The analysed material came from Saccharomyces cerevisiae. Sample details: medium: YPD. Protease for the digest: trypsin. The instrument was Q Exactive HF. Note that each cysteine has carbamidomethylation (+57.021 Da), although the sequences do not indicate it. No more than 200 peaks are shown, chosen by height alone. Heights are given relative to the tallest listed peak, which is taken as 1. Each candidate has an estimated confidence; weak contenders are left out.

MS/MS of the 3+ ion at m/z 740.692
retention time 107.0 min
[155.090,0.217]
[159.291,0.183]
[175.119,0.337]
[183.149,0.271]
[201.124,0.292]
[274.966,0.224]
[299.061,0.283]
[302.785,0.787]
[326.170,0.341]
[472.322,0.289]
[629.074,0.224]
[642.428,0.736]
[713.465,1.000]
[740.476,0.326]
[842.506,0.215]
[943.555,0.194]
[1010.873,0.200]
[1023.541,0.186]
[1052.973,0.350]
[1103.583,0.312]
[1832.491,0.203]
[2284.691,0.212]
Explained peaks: y1 (175.12); y4 (472.32); y6 (642.43); y7 (713.47); y8 (842.51); y9 (943.56); y10 (1103.58); internal LS (201.12)
ID: DDLSGADIQAMCTEAGLLALR 90%
PTMs: only the fixed ones; Calculated monoisotopic mass: 2219.0562 Da; Explained intensity: 46%; Backbone bonds with an ion: 7 of 20; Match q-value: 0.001; Source protein: 26S proteasome regulatory subunit 4 homolog (RPT2, P40327); Location: 385-405; Measured neutral mass: 2219.054 Da